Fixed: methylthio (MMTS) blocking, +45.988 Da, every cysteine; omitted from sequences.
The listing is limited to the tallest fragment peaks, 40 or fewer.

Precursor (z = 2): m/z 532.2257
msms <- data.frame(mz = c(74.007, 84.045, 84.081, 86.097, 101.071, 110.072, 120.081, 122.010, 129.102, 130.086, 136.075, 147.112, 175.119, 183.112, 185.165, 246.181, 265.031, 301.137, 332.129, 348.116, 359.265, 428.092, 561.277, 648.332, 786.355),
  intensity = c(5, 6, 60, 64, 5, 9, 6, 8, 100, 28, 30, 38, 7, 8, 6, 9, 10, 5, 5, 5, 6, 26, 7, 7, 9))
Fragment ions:
- y1 +K, 147.112
- y2 +V, 246.181
- y3 +L, 359.265
- y6 +DCY, 786.355
- y1-H2O, 129.102
- y1-NH3, 130.086
- a1, 122.010
- internal DC, 265.031
- internal DCY, 428.092
- Imm-K-NH3, 84.081
- Imm-L/I, 86.097
- Imm-Y, 136.075
Putative peptide: CKDCYLVK
Probability correct: 98%
Modifications: only the fixed ones
Elemental formula: C44H74N10O12S4
Share of listed intensity explained: 83%
Bond coverage: 4 of 7
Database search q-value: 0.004
Species: Homo sapiens
Order not fixed by the main ion series: C1-K2, D3-Y5

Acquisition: The sample was taken from Homo sapiens. Experimental condition: strain: HEK293T; material: cells (anti-FLAG immunoprecipitate); time: 48 h after transfection; extract: glycine eluate, trypsin digest. Peptides were produced with trypsin as the protease. Instrument = Q Exactive; fragmentation = HCD.